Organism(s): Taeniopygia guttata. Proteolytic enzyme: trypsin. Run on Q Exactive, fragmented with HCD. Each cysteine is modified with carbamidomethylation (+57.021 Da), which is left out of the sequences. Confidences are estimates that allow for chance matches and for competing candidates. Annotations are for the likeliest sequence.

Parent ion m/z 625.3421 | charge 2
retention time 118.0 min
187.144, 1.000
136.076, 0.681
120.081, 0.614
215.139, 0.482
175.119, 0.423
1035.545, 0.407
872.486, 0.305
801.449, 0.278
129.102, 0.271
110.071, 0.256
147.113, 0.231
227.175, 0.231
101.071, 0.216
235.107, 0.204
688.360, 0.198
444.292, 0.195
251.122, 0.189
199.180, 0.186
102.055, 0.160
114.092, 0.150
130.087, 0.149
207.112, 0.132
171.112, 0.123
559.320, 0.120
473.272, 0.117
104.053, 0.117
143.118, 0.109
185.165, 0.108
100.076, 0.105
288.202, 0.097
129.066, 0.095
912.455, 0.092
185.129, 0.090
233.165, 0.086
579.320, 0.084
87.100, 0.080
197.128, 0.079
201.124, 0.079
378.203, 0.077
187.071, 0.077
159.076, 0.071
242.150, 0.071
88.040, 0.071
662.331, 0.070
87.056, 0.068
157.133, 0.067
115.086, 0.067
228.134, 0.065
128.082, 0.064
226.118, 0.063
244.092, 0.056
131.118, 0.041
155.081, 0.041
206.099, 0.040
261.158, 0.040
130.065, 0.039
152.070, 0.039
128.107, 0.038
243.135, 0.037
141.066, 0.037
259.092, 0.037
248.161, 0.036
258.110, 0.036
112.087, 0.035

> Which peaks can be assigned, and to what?
mz,ion
175.119,y1
444.292,y4
559.320,y5
688.360,y6
801.449,y7
872.486,y8
1035.545,y9
215.139,b2
378.203,b3
197.128,b2-H2O
187.144,a2
143.118,internal GI-CO
157.133,internal AL-CO
171.112,internal GI
185.129,internal AL
207.112,internal YA-CO
235.107,internal YA
243.135,internal LE
88.040,Imm-D
102.055,Imm-E
112.087,Imm-R-NH3
136.076,Imm-Y

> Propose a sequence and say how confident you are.
TLYALEDGIVR
Posterior probability: 0.99

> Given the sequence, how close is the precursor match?
The m/z should be 625.3430 in theory, so the error is -1.4 ppm.

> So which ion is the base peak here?
The peak at m/z 187.144 is assigned to a2, which represents the first 2 residues (TL), charge 1+, minus CO.

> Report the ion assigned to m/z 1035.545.
m/z 1035.545 is assigned as y9, that is, the last 9 residues (YALEDGIVR), charge 1+.

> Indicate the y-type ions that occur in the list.
y1, y4, y5, y6, y7, y8 and y9.